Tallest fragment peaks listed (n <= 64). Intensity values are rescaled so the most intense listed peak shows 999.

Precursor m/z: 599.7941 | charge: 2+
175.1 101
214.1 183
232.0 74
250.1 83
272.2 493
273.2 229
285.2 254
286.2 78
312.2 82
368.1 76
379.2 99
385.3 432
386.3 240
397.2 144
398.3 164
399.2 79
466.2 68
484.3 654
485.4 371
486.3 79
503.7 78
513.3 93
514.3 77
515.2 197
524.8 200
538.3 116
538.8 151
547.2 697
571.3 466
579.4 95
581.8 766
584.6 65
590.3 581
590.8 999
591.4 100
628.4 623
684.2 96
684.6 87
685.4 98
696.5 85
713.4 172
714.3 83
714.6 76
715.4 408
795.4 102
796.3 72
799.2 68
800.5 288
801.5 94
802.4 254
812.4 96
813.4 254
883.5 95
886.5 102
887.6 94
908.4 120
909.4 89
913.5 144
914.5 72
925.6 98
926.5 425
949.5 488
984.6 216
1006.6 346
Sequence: RLNMLSSFGSS
ID confidence: high
Modifications: none | Molecular formula: C50H83N15O17S | Error: -6.3 ppm | Matched intensity: 42% | Bonds covered: 7 of 10 | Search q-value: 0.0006 | Source protein: Endoplasmic reticulum resident protein 29 (AB1Y20_015816, A0AB34JZJ9) | Precursor neutral mass: 1197.574 Da
Fragment ions:
ion	m/z
precursor-H2O++	590.8
b10++	547.2
y5	484.3
b5	628.4
b8	949.5
y6	571.3
b6	715.4
b9	1006.6
b7	802.4
b4	515.2
y4	397.2
y2-H2O	175.1
y4-H2O	379.2
y7	684.2
y3	250.1
b9++	503.7
y3-H2O	232.0
y5-H2O	466.2

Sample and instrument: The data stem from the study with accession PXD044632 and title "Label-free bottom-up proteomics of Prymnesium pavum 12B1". Sample species: Prymnesium parvum. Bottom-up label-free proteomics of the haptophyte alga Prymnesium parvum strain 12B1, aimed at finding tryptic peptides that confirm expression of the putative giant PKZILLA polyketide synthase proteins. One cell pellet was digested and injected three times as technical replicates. Sample conditions: strain: 12B1; material: lyophilized cell pellet; extract: tryptic peptides (urea/SDS lysate). Proteolytic enzyme: trypsin. These are CID spectra acquired on Orbitrap Fusion. Low-resolution MS/MS; allow 0.5 m/z on fragment masses.